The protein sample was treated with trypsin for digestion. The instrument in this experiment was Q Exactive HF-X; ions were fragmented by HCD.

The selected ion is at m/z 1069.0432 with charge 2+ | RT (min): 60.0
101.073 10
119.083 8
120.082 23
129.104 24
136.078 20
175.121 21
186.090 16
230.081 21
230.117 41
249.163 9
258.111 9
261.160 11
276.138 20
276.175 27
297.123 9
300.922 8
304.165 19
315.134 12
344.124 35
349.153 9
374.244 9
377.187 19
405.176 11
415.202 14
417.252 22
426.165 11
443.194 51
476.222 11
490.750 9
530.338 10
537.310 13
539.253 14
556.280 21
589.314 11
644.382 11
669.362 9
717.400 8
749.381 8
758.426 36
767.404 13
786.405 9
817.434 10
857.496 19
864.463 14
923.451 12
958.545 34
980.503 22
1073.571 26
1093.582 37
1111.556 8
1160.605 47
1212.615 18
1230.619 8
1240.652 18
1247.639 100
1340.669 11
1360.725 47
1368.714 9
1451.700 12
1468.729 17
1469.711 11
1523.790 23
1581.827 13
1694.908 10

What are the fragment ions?
mz,ion
101.073,immonium Q
129.104,y1-H2O
136.078,immonium Y
230.081,b2
261.160,y2
344.124,b3
374.244,y3
415.202,a4
426.165,b4-NH3
443.194,b4
537.310,y4
539.253,b5-NH3
556.280,b5
669.362,b6
767.404,y6
1111.556,y9
1212.615,y10
1340.669,y11
1451.700,y12-NH3
1468.729,y12
1581.827,y13
1694.908,y14

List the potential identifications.
#1 DNNVLIQQTMNVTEYLNK: 0.99

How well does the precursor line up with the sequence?
Theory gives m/z 1069.0333; the error is then +9.2 ppm.

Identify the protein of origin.
Uncharacterized protein (C122C_1230, A0A9Q3XTX5, Leuconostoc gasicomitatum), residues 21 to 38.